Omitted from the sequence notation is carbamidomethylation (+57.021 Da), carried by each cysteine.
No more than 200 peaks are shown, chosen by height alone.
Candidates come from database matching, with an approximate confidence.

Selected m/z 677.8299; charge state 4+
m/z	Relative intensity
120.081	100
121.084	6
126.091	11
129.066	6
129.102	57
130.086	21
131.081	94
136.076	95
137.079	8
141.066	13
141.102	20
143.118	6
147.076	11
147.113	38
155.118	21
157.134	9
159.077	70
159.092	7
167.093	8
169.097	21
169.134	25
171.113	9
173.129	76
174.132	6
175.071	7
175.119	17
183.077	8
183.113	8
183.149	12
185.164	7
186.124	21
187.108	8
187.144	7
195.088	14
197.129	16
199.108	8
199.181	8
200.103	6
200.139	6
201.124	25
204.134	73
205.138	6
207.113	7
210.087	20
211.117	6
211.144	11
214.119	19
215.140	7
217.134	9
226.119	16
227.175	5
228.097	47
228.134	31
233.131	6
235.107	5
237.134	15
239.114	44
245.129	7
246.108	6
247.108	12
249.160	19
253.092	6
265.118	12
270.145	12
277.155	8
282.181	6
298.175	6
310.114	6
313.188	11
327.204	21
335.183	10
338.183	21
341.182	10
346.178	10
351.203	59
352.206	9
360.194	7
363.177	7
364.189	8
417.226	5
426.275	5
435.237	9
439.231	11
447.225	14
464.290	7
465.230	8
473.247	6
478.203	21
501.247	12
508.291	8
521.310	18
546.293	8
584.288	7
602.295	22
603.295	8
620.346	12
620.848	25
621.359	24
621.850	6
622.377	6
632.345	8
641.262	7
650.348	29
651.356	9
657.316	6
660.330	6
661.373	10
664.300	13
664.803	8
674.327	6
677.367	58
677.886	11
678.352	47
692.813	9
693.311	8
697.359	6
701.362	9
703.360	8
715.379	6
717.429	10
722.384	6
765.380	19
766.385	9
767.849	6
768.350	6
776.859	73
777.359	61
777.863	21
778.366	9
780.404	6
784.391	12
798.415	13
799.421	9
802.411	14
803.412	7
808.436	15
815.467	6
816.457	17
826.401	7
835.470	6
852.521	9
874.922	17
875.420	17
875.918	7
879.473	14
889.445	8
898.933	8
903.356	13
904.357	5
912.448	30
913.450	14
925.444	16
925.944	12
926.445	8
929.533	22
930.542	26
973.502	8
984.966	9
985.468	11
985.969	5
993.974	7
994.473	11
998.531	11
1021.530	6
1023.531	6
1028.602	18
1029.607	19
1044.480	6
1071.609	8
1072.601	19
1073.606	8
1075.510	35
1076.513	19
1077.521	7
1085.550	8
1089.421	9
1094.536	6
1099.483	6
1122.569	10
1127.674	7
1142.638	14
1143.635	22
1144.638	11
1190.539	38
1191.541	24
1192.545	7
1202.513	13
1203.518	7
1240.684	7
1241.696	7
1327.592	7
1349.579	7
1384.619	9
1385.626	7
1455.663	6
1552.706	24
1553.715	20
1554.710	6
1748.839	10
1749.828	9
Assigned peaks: y1 147.11 | y2 204.13 | y3 351.20 | y4 464.29 | y5 521.31 | y6 650.35 | y7 765.38 | y8 912.45 | y9 1075.51 | y10 1190.54 | y11 1327.59 | y11^2 664.30 | y12 1384.62 | y12^2 692.81 | y13 1455.66 | y14 1552.71 | y14^2 776.86 | y15^2 826.40 | y16 1748.84 | y16^2 874.92 | y17^2 925.44 | y18^2 993.97 | b2 159.08 | b3 246.11 | b17^2 898.93 | y1-H2O 129.10 | y1-NH3 130.09 | y2-H2O 186.12 | y2-NH3 187.11 | y6-H2O 632.35 | y14-H2O^2 767.85 | y14-NH3^2 768.35 | y18-H2O^2 984.97 | b2-H2O 141.07 | b3-H2O 228.10 | b4-H2O 341.18 | a2 131.08 | int(AG) 129.07 | int(PA-CO) 141.10 | int(GL-CO) 143.12 | int(SS-CO) 147.08 | int(GH-CO) 167.09 | int(PA) 169.10 | int(PV-CO) 169.13 | int(GL) 171.11 | int(SL-CO) 173.13 | int(SS) 175.07 | int(SL-H2O) 183.11 | int(GH) 195.09 | int(PV) 197.13 | int(TP) 199.11 | int(SL) 201.12 | int(PAG) 226.12 | int(VH) 237.13 | int(HT) 239.11 | int(YT-H2O) 247.11 | int(LY-CO) 249.16 | int(HD) 253.09 | int(YT) 265.12 | int(LY) 277.16 | int(TPV) 298.18 | int(GHD) 310.11 | int(TVH) 338.18 | int(SLY-H2O) 346.18 | int(PAGH) 363.18 | int(SLY) 364.19 | int(VHTP) 435.24 | int(TVHT) 439.23 | int(EGLF) 447.23 | int(PAGHD) 478.20 | int(YTVH) 501.25 | immonium F 120.08 | immonium Y 136.08 | immonium F iso1 121.08 | immonium Y iso1 137.08 | int(SL-CO) iso1 174.13 | y2 iso1 205.14 | y3 iso1 352.21 | y6 iso1 651.36 | y11^2 iso1 664.80 | y12^2 iso1 693.31 | y7 iso1 766.39 | y14^2 iso1 777.36 | y14^2 iso2 777.86 | y14^2 iso3 778.37 | y16^2 iso1 875.42 | y16^2 iso2 875.92 | y8 iso1 913.45 | y17^2 iso1 925.94 | y17^2 iso2 926.45 | y18-H2O^2 iso1 985.47 | y18-H2O^2 iso2 985.97 | y18^2 iso1 994.47 | y9 iso1 1076.51 | y9 iso2 1077.52 | y10 iso1 1191.54 | y10 iso2 1192.55 | y12 iso1 1385.63 | y14 iso1 1553.72 | y14 iso2 1554.71 | y16 iso1 1749.83
Candidate: ASSLYTVHTPVPAGHDYFDEGLFGK - 99%
PTMs: none
Chemical formula: C125H178N30O38
Monoisotopic mass: 2707.2918 Da
Precursor error: -0.5 ppm

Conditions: Cleaved with trypsin. Spectra were acquired by HCD fragmentation; the instrument was Q Exactive HF.